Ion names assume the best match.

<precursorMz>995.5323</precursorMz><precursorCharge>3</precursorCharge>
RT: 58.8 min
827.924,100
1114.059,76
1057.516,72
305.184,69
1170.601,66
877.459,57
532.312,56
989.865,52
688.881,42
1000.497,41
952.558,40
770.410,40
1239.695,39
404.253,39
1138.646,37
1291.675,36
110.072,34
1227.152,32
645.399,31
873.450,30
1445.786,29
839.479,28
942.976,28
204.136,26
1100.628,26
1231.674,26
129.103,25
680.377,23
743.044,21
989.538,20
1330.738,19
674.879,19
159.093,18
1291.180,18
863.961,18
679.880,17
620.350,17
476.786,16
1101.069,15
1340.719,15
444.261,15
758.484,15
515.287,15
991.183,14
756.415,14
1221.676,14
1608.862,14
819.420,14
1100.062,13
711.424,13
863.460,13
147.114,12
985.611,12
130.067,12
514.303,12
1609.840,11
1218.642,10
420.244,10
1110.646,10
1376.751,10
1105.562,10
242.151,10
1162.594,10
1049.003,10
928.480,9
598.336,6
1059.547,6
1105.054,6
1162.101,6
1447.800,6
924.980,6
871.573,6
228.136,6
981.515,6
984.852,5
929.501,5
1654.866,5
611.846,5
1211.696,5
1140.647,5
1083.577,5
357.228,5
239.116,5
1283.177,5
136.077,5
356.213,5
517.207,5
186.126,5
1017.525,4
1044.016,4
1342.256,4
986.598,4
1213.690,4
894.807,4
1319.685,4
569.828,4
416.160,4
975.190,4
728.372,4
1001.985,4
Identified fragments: [(147.11, "y1 +K"), (204.14, "y2 +G"), (305.18, "y3 +T"), (404.25, "y4 +V"), (532.31, "y5 +Q"), (645.40, "y6 +I"), (758.48, "y7 +L"), (871.57, "y8 +L"), (985.61, "y9 +N"), (1100.63, "y10 +D"), (1231.67, "y11 +M"), (1330.74, "y12 +V"), (1445.79, "y13 +D"), (1608.86, "y14 +Y"), (873.45, "y15 2+ +H"), (357.23, "b3 +RIS"), (444.26, "b4 +S"), (598.34, "b6 +PG"), (711.42, "b7 +L"), (356.21, "b7 2+"), (839.48, "b8 +Q"), (420.24, "b8 2+"), (952.56, "b9 +L"), (476.79, "b9 2+"), (1138.65, "b10 +W"), (569.83, "b10 2+"), (1239.70, "b11 +T"), (620.35, "b11 2+"), (1376.75, "b12 +H"), (688.88, "b12 2+"), (770.41, "b13 2+ +Y"), (1654.87, "b14 +D"), (827.92, "b14 2+"), (877.46, "b15 2+ +V"), (942.98, "b16 2+ +M"), (1000.50, "b17 2+ +D"), (1057.52, "b18 2+ +N"), (1114.06, "b19 2+ +L"), (1170.60, "b20 2+ +L"), (1227.15, "b21 2+ +I"), (1291.18, "b22 2+ +Q"), (1340.72, "b23 2+ +V"), (129.10, "y1-H2O"), (186.13, "y2-H2O"), (514.30, "y5-H2O"), (515.29, "y5-NH3"), (1221.68, "b11-H2O"), (611.85, "b11-NH3 2+"), (679.88, "b12-H2O 2+"), (819.42, "b14-NH3 2+"), (1049.00, "b18-NH3 2+"), (1105.05, "b19-H2O 2+"), (1162.10, "b20-NH3 2+"), (1218.64, "b21-NH3 2+"), (1110.65, "a10"), (1211.70, "a11"), (989.54, "precursor-H2O 3+"), (989.87, "precursor-NH3 3+"), (228.14, "int(NL)"), (239.12, "int(TH)"), (242.15, "int(LQ)"), (416.16, "int(HYD)"), (517.21, "int(THYD)"), (110.07, "imm. H"), (136.08, "imm. Y"), (159.09, "imm. W"), (680.38, "b12-H2O 2+ isotope"), (1105.56, "b19-H2O 2+ isotope"), (1162.59, "b20-NH3 2+ isotope"), (1291.68, "b22 2+ isotope")]
Interpretation: RISSPGLQLWTHYDVMDNLLIQVTGK
Est. probability: 99%
Could also be: none in contention
Precursor mass error: +5.4 ppm
Share of listed intensity explained: 87%
Cleavages seen: 22 of 25
From protein: tRNA wybutosine-synthesizing protein 5 (TYW5, A2RUC4)
Residues: 149-174
Taxon: Homo sapiens
Order taken from the database: R1-S3, P5-G6

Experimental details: Organism of origin: Homo sapiens. How were the ions fragmented? By HCD.